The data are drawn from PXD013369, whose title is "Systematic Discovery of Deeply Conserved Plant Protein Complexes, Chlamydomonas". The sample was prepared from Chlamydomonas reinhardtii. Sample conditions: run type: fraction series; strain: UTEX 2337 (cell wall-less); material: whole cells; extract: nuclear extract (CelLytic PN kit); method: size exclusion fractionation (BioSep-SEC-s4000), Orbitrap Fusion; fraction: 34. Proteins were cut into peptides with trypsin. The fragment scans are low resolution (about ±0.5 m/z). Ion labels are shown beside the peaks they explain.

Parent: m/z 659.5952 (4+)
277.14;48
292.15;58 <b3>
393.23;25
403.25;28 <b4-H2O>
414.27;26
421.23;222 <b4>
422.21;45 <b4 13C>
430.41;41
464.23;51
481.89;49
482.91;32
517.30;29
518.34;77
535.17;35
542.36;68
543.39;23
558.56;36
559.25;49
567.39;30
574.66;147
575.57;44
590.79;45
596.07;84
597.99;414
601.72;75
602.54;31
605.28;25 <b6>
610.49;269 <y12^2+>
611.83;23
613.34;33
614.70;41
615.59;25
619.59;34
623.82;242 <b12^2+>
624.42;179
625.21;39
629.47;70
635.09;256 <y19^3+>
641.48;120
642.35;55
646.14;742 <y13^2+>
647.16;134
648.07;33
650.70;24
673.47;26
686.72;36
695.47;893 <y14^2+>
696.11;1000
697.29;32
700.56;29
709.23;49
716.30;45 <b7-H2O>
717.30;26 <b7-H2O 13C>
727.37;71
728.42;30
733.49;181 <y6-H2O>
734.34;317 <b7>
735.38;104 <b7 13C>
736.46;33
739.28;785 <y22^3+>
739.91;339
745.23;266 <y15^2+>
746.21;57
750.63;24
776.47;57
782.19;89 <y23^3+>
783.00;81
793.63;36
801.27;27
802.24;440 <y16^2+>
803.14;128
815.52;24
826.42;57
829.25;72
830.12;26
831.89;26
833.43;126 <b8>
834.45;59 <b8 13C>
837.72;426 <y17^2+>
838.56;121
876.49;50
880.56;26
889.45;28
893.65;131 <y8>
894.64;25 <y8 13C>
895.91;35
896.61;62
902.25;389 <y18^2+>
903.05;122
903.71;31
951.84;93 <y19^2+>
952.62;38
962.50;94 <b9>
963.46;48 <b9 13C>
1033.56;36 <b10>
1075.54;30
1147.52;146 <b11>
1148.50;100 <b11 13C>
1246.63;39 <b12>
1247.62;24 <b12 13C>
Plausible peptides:
#1 SGFEPSEVEANVVAALAAAAEHIPKK: high
Mods: none | Elemental formula: C117H187N31O38 | Calculated monoisotopic mass: 2634.3653 Da | Precursor error: -5.2 ppm | Intensity explained: 57% | Bond coverage: 12 of 25 | Protein match: Ribosomal protein L1 (CHLRE_07g314100v5, A8I645) | Position in protein: 217-242 | Species: Chlamydomonas reinhardtii | Neutral mass: 2634.352 Da | Order not fixed by the main ion series: S1-F3, P5-S6, A15-A18, A19-K26